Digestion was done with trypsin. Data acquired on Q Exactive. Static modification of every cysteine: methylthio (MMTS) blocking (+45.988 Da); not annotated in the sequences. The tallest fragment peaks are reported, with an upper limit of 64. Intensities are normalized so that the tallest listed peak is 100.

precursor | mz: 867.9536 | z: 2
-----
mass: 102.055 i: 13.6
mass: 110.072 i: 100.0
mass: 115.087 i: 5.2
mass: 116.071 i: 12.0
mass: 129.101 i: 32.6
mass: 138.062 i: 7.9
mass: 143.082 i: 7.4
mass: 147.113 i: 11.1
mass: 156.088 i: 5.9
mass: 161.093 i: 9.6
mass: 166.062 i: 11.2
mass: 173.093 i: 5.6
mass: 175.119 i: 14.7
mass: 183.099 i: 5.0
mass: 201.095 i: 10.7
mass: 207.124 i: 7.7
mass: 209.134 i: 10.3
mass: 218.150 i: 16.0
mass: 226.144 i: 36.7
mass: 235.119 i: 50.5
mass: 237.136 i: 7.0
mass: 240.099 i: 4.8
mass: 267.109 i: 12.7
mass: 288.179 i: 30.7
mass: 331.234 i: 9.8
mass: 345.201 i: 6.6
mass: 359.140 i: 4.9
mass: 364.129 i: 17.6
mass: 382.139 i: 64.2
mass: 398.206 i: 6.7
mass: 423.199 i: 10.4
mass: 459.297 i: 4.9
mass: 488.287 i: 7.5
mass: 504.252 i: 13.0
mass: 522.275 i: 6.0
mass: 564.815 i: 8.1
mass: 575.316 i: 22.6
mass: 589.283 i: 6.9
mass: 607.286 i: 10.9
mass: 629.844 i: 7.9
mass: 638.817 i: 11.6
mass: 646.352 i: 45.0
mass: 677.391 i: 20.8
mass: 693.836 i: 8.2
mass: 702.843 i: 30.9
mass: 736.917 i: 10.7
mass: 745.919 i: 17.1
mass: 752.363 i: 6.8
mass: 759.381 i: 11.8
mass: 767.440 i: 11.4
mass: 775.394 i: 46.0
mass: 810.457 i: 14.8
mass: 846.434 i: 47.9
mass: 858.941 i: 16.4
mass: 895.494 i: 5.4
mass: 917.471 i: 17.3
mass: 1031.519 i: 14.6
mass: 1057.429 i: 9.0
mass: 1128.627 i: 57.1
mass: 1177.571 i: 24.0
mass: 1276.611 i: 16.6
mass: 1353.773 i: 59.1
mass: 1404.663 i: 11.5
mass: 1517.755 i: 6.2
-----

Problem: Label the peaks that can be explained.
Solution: 147.113: y1 +K | 218.150: y2 +A | 331.234: y3 +L | 459.297: y4 +Q | 1128.627: y10 | 564.815: y10^2 | 1353.773: y12 +PK | 677.391: y12^2 | 745.919: y13^2 +H | 810.457: y14^2 +E | 382.139: b3 +DEH | 607.286: b5 +PK | 1276.611: b11 | 638.817: b11^2 | 1404.663: b12 +Q | 702.843: b12^2 | 1517.755: b13 +L | 759.381: b13^2 | 129.101: y1-H2O | 736.917: y13-H2O^2 | 364.129: b3-H2O | 589.283: b5-H2O | 693.836: b12-H2O^2 | 858.941: prec-H2O^2 | 207.124: internal-HP-CO | 235.119: internal-HP | 267.109: internal-EH | 102.055: imm. E | 110.072: imm. H

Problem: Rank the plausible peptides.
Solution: {"DEHPKPQTTLEQLAK": "99%"}

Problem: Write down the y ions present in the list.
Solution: y1, y2, y3, y4, y10, y12, y13 and y14.

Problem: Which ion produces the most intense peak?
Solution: The peak at m/z 110.072 is imm. H: the immonium ion of histidine.